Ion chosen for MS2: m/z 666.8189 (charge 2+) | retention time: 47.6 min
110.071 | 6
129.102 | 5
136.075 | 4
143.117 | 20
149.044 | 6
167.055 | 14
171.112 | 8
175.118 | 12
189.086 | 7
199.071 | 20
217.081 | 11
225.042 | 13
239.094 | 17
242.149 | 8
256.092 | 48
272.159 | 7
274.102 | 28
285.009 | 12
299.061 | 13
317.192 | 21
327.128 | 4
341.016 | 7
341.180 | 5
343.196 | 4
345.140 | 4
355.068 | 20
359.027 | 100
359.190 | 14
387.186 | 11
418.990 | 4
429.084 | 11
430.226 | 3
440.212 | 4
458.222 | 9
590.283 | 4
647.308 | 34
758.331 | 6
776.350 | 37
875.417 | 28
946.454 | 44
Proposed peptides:
  DTGIAVEGASDAAR, probability 99%
Molecular formula: C53H89N17O23
Monoisotopic mass: 1331.6317 Da
Share of listed intensity explained: 61%
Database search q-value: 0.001
Protein: Plasma membrane ATPase (DASC09_048750, A0AAV5QTI6)
Residues: 628-641
Precursor neutral mass: 1331.623 Da
Order taken from the database: D1-T2, A9-D11
Assigned peaks: 143.117 internal GI-CO | 171.112 internal GI | 175.118 y(1) | 189.086 a(2) | 199.071 b(2)-H2O | 217.081 b(2) | 242.149 internal GIA | 256.092 b(3)-H2O | 272.159 internal TGI | 274.102 b(3) | 317.192 y(3) | 343.196 internal TGIA | 345.140 internal EGAS | 359.190 a(4) | 387.186 b(4) | 430.226 a(5) | 440.212 b(5)-H2O | 458.222 b(5) | 590.283 y(6) | 647.308 y(7) | 776.350 y(8) | 875.417 y(9) | 946.454 y(10)

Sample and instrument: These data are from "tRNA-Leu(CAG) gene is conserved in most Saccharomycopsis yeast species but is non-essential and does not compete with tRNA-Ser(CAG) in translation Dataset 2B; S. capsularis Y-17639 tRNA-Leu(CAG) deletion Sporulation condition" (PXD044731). Taxonomy: Saccharomycopsis capsularis. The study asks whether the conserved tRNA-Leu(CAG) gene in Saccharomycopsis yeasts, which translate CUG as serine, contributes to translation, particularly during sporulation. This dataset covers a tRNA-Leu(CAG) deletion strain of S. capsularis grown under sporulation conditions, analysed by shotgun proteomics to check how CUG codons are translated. Conditions of this sample: strain: NRRL Y-17639; genotype: tRNA-Leu(CAG) deletion; material: cells; treatment: sporulation condition; medium: YM agar; time: 24 days at 25 °C. The enzyme used for digestion was trypsin. MS instrument: Q Exactive | fragmentation: HCD.